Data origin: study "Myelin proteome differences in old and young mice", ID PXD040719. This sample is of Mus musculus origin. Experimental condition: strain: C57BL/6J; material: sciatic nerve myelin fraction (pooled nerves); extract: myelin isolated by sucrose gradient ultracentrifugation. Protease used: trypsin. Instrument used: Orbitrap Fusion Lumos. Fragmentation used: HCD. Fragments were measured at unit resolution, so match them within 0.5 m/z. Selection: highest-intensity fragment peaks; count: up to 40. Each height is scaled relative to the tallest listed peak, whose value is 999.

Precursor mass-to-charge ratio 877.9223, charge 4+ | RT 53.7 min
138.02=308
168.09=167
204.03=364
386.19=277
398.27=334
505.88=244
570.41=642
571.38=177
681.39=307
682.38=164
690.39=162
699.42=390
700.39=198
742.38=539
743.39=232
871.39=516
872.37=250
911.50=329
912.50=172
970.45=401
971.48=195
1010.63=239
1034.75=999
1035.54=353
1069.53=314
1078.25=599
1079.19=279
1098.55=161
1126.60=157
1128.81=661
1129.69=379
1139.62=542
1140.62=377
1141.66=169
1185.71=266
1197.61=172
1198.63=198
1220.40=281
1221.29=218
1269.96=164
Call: TFHLSLPDVELTSPVSSHAEYQVVEGDGDGGHK at M+1
Match confidence: 90%
Theoretical neutral mass: 3506.6590 Da
Share of listed intensity explained: 72%
Cleavages seen: 14 of 32
Source protein: Periaxin (Prx, O55103)
Position in protein: 1205-1237
Organism: Mus musculus
Neutral mass: 3507.660 Da (M+1 peak)
Residues whose order the peaks leave open: T1-H3, L4-L6, P7-D8, P14-Y21, G26-D29, G30-K33
What each peak is:
398.27  y4
742.38  y8
871.39  y9
970.45  y10
1069.53  y11
1197.61  y12
1034.75  y20++
690.39  y20+++
1078.25  y21++
1128.81  y22++
386.19  b3
699.42  b6
911.50  b8
1010.63  b9
505.88  b9++
1139.62  b10
1220.40  b22++
1269.96  b23++
570.41  y6 or b10++
700.39  b6 13C
743.39  y8 13C
872.37  y9 13C
912.50  b8 13C
971.48  y10 13C
1140.62  b10 13C